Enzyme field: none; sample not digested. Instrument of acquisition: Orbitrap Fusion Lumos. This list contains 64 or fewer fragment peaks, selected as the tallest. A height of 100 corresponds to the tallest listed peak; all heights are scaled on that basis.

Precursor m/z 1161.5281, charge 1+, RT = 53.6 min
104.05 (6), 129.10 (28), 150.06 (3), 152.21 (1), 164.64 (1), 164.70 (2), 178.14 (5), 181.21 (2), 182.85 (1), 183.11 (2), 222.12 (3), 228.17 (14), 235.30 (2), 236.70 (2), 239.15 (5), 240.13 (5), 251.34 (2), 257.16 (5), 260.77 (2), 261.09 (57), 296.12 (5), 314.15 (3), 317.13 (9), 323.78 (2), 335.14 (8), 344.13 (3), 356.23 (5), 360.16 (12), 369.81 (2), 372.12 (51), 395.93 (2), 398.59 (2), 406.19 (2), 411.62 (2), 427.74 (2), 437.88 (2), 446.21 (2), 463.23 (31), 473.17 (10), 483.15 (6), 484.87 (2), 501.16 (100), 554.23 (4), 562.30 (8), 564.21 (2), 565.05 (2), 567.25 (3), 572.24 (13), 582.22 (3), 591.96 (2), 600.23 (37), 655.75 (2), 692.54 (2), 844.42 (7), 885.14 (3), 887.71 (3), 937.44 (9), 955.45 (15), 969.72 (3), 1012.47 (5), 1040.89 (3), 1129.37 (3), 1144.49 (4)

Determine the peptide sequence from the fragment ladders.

The precursor appears at m/z 1161.5281 with charge 1+; its neutral mass is 1160.521 Da.

From the C-terminus, the y series, with water plus one proton (19.018) as its origin:
y1 150.06: +131.04 = M
y3 335.14: +185.08 = a gap consistent with A + N, or G + Q
y4 463.23: +128.09 = K
y5 562.30: +99.07 = V
Interval from the last y ion to the full peptide (MH+): 599.23 = an unresolved gap

b series, read from the N-terminus, beginning at a proton (1.007):
b? 372.12: +371.11 = an unresolved gap
b? 501.16: +129.04 = E
b? 600.23: +99.07 = V
b? 955.45: +355.22 = an unresolved gap
b? 1012.47: +57.02 = G
Gap from the last b ion to MH+ - H2O: 131.05 = M

From b 955.45, y 335.14 and the neutral mass: 128.05 = Q

These singly charged ions give only part of the sequence: [371.11 Da]EVVKQGM.

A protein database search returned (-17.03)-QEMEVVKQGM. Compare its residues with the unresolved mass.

(-17.03)-QEM accounts for the 371.11 gap (calc. 371.115).
Whole peptide: calculated 1160.521 Da, measured 1160.521.

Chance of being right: 99%
Annotation: 501.16 (b4); 261.09 (internal EM); 372.12 (b3); 600.23 (b5); 463.23 (y4); 955.45 (b8); 228.17 (internal VK); 572.24 (a5); 360.16 (internal MEV); 473.17 (a4); 937.44 (b8-H2O); 317.13 (y3-H2O); 335.14 (y3); 562.30 (y5); 104.05 (immonium M); 257.16 (internal KQ); 356.23 (internal VKQ); 1012.47 (b9); 1144.49 (prec-NH3); 344.13 (a3); 150.06 (y1); 582.22 (b5-H2O)